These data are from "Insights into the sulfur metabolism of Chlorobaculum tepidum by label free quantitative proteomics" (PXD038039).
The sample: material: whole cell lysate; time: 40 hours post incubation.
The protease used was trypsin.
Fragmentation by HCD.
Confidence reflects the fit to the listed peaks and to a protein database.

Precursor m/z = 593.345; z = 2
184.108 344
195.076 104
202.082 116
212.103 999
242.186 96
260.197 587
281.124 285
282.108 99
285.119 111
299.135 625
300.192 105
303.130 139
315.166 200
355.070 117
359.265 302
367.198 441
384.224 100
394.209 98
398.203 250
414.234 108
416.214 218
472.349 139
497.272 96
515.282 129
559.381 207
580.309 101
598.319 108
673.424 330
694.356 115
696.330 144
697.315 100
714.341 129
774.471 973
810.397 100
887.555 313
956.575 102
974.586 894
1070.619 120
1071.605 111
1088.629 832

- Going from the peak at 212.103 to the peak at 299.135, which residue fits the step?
  The match is serine (S): gap 87.032, residue mass 87.032.

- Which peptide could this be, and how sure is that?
  PNSLTNSLVLK
Estimated confidence: firm
Other candidates: none found

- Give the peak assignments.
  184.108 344 a2
195.076 104 b2-NH3
202.082 116 internal-NS
212.103 999 b2
242.186 96 y2-H2O
260.197 587 y2
281.124 285 b3-H2O
282.108 99 b3-NH3
285.119 111 internal-TNS-H2O
299.135 625 b3
300.192 105 internal-SLV
303.130 139 internal-TNS
315.166 200 internal-NSL
355.070 117 unassigned
359.265 302 y3
367.198 441 unassigned
384.224 100 unassigned
394.209 98 b4-H2O
398.203 250 unassigned
414.234 108 internal-NSLV
416.214 218 internal-NSLT
472.349 139 y4
497.272 96 unassigned
515.282 129 unassigned
559.381 207 y5
580.309 101 unassigned
598.319 108 unassigned
673.424 330 y6
694.356 115 unassigned
696.330 144 b7-H2O
697.315 100 b7-NH3
714.341 129 b7
774.471 973 y7
810.397 100 b8-NH3
887.555 313 y8
956.575 102 y9-H2O
974.586 894 y9
1070.619 120 y10-H2O
1071.605 111 y10-NH3
1088.629 832 y10

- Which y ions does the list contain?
  y2, y3, y4, y5, y6, y7, y8, y9 and y10.

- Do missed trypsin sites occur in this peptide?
  The peptide contains none.

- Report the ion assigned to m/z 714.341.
  Assignment for m/z 714.341: b7, i.e. the first 7 residues (PNSLTNS), charge 1+.